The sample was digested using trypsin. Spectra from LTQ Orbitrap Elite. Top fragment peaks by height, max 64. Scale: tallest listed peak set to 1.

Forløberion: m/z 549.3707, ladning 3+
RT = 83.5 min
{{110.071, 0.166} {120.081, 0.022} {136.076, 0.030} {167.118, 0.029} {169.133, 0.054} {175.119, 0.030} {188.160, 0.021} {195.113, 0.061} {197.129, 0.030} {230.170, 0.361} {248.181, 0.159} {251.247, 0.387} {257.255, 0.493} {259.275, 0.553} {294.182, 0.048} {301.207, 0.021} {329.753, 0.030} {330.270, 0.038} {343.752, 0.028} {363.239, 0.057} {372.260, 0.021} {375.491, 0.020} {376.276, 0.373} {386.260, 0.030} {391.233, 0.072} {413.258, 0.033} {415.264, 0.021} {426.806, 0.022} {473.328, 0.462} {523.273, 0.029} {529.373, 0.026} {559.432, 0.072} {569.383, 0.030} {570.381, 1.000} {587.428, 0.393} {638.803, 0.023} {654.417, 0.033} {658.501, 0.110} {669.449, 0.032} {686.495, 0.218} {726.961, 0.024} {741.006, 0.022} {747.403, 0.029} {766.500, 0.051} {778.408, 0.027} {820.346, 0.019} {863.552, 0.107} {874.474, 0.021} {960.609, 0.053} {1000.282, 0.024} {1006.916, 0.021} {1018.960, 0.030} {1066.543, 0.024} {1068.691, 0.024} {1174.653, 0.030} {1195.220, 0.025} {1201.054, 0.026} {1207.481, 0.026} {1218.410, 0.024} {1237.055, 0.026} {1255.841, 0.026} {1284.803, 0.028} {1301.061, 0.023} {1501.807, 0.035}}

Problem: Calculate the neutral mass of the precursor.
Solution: With 1.00728 as the proton mass, (m/z − 1.00728) × 3 = 1645.090 Da.

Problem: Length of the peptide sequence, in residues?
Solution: 9 residues in total.

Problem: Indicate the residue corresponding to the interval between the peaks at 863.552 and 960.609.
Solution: That is a gap of 97.057, so it matches proline (P) (residue mass 97.053).

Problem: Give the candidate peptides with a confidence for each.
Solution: (tmt)-K(tmt)VPPPVPPK(tmt) (prob. 99%)

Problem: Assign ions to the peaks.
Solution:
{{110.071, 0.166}[?] {120.081, 0.022}[?] {136.076, 0.030}[?] {167.118, 0.029}[PP-28 internal] {169.133, 0.054}[VP-28 internal] {175.119, 0.030}[?] {188.160, 0.021}[?] {195.113, 0.061}[PP internal] {197.129, 0.030}[VP internal] {230.170, 0.361}[intact tag] {248.181, 0.159}[?] {251.247, 0.387}[?] {257.255, 0.493}[?] {259.275, 0.553}[?] {294.182, 0.048}[VPP internal] {301.207, 0.021}[?] {329.753, 0.030}[?] {330.270, 0.038}[?] {343.752, 0.028}[b2^2] {363.239, 0.057}[?] {372.260, 0.021}[?] {375.491, 0.020}[?] {376.276, 0.373}[y1] {386.260, 0.030}[?] {391.233, 0.072}[VPPP internal] {413.258, 0.033}[?] {415.264, 0.021}[?] {426.806, 0.022}[?] {473.328, 0.462}[y2] {523.273, 0.029}[?] {529.373, 0.026}[?] {559.432, 0.072}[a1] {569.383, 0.030}[?] {570.381, 1.000}[y3] {587.428, 0.393}[b1] {638.803, 0.023}[?] {654.417, 0.033}[?] {658.501, 0.110}[a2] {669.449, 0.032}[y4] {686.495, 0.218}[b2] {726.961, 0.024}[?] {741.006, 0.022}[?] {747.403, 0.029}[?] {766.500, 0.051}[y5] {778.408, 0.027}[?] {820.346, 0.019}[?] {863.552, 0.107}[y6] {874.474, 0.021}[?] {960.609, 0.053}[y7] {1000.282, 0.024}[?] {1006.916, 0.021}[?] {1018.960, 0.030}[?] {1066.543, 0.024}[?] {1068.691, 0.024}[?] {1174.653, 0.030}[?] {1195.220, 0.025}[?] {1201.054, 0.026}[?] {1207.481, 0.026}[?] {1218.410, 0.024}[?] {1237.055, 0.026}[?] {1255.841, 0.026}[?] {1284.803, 0.028}[?] {1301.061, 0.023}[?] {1501.807, 0.035}[?]}

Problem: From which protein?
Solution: Erythrocyte membrane protein band 4.1 (MGAL_10B088101, A0A8B6FT17), residues 924 to 932; it is shared, with other genes numbering 1.